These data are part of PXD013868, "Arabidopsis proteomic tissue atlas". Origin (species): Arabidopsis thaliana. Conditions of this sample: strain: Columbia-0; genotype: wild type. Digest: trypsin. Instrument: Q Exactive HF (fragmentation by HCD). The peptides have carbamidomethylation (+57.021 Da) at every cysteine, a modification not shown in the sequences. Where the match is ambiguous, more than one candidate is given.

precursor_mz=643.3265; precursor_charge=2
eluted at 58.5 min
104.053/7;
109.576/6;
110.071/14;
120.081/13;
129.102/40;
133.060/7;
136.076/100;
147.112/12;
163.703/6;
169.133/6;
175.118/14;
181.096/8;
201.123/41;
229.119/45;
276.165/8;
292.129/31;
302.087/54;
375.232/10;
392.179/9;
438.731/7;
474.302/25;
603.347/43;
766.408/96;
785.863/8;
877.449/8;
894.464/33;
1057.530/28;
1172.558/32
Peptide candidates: {"IDYQYEVVTR": 0.99}
Modifications: none; Formula: C58H88N14O19; Monoisotopic mass: 1284.6350 Da; Precursor error: +2.7 ppm; Matched intensity: 74%; Bonds covered: 9 of 9; Measured neutral mass: 1284.638 Da; Stretches of unproven order: none
Ions assigned: Imm-Y = 136.08, y(1) = 175.12, a(2) = 201.12, b(2) = 229.12, y(2) = 276.17, internal YQ = 292.13, y(3) = 375.23, b(3) = 392.18, y(7)-18(2+) = 438.73, y(4) = 474.30, y(5) = 603.35, y(6) = 766.41, y(7)-17 = 877.45, y(7) = 894.46, y(8) = 1057.53, y(9) = 1172.56